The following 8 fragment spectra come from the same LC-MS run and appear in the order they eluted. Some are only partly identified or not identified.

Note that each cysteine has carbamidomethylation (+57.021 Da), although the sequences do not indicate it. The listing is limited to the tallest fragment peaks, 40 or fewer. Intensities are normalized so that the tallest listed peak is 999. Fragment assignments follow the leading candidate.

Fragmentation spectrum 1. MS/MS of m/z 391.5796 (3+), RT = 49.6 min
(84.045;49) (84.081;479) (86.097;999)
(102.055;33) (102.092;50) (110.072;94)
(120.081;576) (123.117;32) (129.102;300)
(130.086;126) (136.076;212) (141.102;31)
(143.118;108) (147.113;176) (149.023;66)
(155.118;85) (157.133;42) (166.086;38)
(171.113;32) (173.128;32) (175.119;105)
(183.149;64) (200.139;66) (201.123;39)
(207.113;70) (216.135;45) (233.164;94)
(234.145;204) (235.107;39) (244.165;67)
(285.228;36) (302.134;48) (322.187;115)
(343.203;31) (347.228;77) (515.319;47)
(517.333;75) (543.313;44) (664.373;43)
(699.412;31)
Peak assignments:
147.113,y1 +K
234.145,y2 +S
347.228,y3 +I
517.333,y5 +GI
543.313,b5
129.102,y1-18
130.086,y1-17
216.135,y2-18
515.319,a5
302.134,internal-TEA
84.045,E-18 immonium
84.081,K-17 immonium
86.097,L/I immonium
102.055,E immonium
Top hit: KITEAIGIISK (secure)
Mods: none; Formula: C53H97N13O16; Calculated mass: 1171.7176 Da; Residues the ladder does not order: K1-A5, G7-I8

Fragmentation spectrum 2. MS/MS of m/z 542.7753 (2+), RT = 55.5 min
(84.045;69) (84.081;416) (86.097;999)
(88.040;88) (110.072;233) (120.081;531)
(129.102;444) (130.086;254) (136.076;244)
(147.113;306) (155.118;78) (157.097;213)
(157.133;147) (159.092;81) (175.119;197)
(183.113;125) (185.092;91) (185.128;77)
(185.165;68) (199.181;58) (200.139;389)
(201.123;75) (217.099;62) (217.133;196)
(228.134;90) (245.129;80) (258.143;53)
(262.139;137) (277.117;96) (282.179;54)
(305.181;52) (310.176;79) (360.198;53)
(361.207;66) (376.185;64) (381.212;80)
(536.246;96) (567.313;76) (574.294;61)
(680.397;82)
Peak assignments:
147.113,y1 +K
305.181,y3 +SA
536.246,b5
129.102,y1-18
130.086,y1-17
200.139,y2-18
201.123,y2-17
84.045,a1
84.081,K-17 immonium
86.097,L/I immonium
110.072,H immonium
Top hit: [Gln->pyro-Glu]-QSLSHMLSAK (favoured)

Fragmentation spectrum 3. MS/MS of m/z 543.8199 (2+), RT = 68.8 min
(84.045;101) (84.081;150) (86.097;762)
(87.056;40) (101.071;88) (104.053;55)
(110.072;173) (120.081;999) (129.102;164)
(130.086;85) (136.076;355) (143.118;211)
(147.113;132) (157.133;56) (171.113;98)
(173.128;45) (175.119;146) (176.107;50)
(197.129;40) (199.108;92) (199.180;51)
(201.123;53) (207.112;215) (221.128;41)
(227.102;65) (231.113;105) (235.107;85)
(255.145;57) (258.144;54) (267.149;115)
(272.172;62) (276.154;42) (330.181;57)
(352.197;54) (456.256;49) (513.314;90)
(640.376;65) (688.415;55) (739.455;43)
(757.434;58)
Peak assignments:
175.119,y1 +R
272.172,y2 +P
456.256,y4 +SP
640.376,y6 +AI
739.455,y7 +V
255.145,y2-17
352.197,y3-17
231.113,b2-18
330.181,b3-18
221.128,a2
143.118,internal-VA-28
171.113,internal-VA
173.128,internal-TV-28
201.123,internal-TV
86.097,L/I immonium
120.081,F immonium
Top hit: FTVVAISPPR (secure)
Mods: none; Formula: C51H83N13O13; Calculated mass: 1085.6233 Da; Residues the ladder does not order: F1-V3, A5-I6, S7-P8

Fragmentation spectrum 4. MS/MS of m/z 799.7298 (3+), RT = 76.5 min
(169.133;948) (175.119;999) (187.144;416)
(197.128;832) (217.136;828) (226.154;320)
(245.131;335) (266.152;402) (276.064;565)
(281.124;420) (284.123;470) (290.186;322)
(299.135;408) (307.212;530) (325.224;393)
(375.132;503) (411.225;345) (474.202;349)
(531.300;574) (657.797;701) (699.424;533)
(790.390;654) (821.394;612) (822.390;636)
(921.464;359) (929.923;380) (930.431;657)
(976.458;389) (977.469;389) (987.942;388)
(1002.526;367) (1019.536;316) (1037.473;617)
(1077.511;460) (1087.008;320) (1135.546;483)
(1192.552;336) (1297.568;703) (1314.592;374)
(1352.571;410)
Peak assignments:
175.119,y1 +R
531.300,y4 +AER
266.152,y4^2
1314.592,y10
657.797,y10^2
929.923,y15^2
226.154,b2 +KP
325.224,b3 +V
1297.568,y10-17
1077.511,y18-18^2
307.212,b3-18
375.132,internal-VDC
411.225,internal-PVVD
474.202,internal-VVDC
930.431,y15^2 13C
Top hit: KPVVDCVVSVPCFYTDAERR (probable)
Mods: only the fixed ones; Formula: C104H165N29O32S2; Calculated mass: 2396.1617 Da; Residues the ladder does not order: K1-P2, V4-D5, C6-V10, P11-D16, A17-R19

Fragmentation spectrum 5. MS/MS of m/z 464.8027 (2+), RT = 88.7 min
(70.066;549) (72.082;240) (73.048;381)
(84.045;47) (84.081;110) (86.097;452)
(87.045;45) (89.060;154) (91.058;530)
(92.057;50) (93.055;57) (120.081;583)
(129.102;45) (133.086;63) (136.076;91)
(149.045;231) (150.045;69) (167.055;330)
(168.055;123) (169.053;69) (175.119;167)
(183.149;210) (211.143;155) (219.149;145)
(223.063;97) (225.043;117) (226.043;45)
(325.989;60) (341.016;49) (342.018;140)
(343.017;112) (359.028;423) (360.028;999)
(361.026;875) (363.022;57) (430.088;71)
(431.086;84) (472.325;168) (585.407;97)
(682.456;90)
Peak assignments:
175.119,y1 +R
472.325,y4 +ILA
585.407,y5 +L
682.456,y6 +P
219.149,a2
70.066,P immonium
72.082,V immonium
86.097,L/I immonium
120.081,F immonium
Top hit: FVPLILAR (secure)
Mods: none; Formula: C46H77N11O9; Calculated mass: 927.5906 Da; Residues the ladder does not order: F1-V2, I5-A7

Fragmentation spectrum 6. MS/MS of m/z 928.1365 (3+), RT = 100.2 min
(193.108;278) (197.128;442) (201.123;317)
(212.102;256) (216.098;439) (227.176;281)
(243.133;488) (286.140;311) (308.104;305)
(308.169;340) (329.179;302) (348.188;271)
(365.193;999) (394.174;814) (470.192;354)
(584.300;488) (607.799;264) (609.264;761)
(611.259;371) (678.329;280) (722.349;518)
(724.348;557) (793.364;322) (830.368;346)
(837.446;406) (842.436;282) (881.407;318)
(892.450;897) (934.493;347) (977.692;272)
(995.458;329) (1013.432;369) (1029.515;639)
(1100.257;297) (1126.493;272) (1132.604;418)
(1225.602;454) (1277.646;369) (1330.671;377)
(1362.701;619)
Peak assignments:
394.174,y3 +CSK
609.264,y5 +SQ
722.349,y6 +L
892.450,y8 +GI
1029.515,y9 +H
1330.671,y12 +STL
365.193,b3 +VQH
611.259,b5 +MD
724.348,b6 +L
793.364,b7-18
308.169,internal-LHG
329.179,internal-LSQ
Top hit: VQHMDLSNSVIEVSTLHGILSQCSK (probable)
Mods: only the fixed ones; Formula: C117H196N34O40S2; Calculated mass: 2781.3789 Da; Residues the ladder does not order: V1-H3, M4-D5, S7-V13, S14-L16, G18-I19, S21-Q22, C23-K25

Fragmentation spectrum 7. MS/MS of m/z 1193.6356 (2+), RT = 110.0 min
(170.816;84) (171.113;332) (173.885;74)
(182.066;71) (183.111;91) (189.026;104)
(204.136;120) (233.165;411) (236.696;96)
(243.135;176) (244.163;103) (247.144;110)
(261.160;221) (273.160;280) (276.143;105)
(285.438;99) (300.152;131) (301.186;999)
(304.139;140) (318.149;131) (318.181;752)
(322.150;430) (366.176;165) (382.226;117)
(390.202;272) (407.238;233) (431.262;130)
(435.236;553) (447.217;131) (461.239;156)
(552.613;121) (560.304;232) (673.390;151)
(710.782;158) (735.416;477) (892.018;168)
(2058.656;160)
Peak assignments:
204.136,y2 +GK
301.186,y3 +P
735.416,y7
171.113,b2 +AV
318.181,b3 +F
431.262,b4 +I
560.304,b5 +E
673.390,b6 +L
300.152,internal-LAD
304.139,internal-PSH-18
322.150,internal-PSH
390.202,internal-FIE
435.236,internal-LPSH
Top hit: AVFIELADTVNYTTLPSHIPGK (probable)
Mods: none; Formula: C110H172N26O33; Calculated mass: 2385.2580 Da; Residues the ladder does not order: A1-V2, A7-L15, P16-I19, G21-K22

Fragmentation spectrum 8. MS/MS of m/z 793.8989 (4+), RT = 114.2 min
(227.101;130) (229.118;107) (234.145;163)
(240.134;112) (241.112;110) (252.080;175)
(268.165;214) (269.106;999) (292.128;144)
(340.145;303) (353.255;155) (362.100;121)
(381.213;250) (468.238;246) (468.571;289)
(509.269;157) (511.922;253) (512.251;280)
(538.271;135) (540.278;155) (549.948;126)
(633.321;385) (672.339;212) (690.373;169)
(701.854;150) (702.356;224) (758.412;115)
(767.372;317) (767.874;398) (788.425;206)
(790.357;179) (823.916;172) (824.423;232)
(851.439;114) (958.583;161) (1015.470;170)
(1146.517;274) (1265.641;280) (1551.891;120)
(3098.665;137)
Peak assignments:
234.145,y2 +SK
381.213,y3 +F
509.269,y4 +Q
672.339,y5 +Y
1015.470,y8 +DDI
1146.517,y9 +M
269.106,b2 +MH
340.145,b3 +A
767.372,b14^2
511.922,b14^3
823.916,b15^2 +L
241.112,a2
268.165,internal-PLG
362.100,internal-MDD
767.874,b14^2 13C
824.423,b15^2 13C
Top hit: MHAAYIRPGGVHQDLPLGLMDDIYQFSK (probable)
Mods: none; Formula: C143H218N38O40S2; Calculated mass: 3171.5634 Da; Residues the ladder does not order: M1-H2, A4-D14, P16-L19, D21-I23, S27-K28

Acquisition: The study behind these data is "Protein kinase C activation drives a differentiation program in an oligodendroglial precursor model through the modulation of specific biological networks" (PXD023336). The sample material stems from Homo sapiens. enzyme=trypsin. The peptide ions were fragmented by HCD; the mass spectrometer was Q Exactive.